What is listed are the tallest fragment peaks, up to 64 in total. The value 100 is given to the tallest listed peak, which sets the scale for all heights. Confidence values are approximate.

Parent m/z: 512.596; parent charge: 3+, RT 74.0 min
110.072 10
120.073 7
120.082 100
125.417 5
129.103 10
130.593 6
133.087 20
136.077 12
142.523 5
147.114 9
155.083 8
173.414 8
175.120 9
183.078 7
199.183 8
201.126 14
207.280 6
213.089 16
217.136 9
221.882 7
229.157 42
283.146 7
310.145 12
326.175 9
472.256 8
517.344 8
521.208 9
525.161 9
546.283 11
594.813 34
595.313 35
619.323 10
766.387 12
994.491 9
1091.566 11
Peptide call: EAFPPDIFFTHSK [very high]
Modifications: none; Formula: C74H102N16O20; Monoisotopic mass: 1534.7456 Da; Share of listed intensity explained: 61%; Backbone bonds with an ion: 7 of 12; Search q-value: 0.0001; Neutral mass: 1534.766 Da; Residues the ladder does not order: E1-F3, D6-I7, T10-S12
Peak identities:
m/z 110.072: immonium H
m/z 120.082: immonium F
m/z 129.103: y1-18
m/z 147.114: y1
m/z 183.078: b2-18
m/z 213.089: int. PD
m/z 310.145: int. PPD
m/z 326.175: int. PDI
m/z 472.256: y4
m/z 546.283: y9^2
m/z 594.813: y10^2
m/z 595.313: y10^2+i
m/z 619.323: y5
m/z 766.387: y6
m/z 994.491: y8
m/z 1091.566: y9

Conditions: Peptides were produced with trypsin as the protease. Acquisition: HCD on Orbitrap Fusion.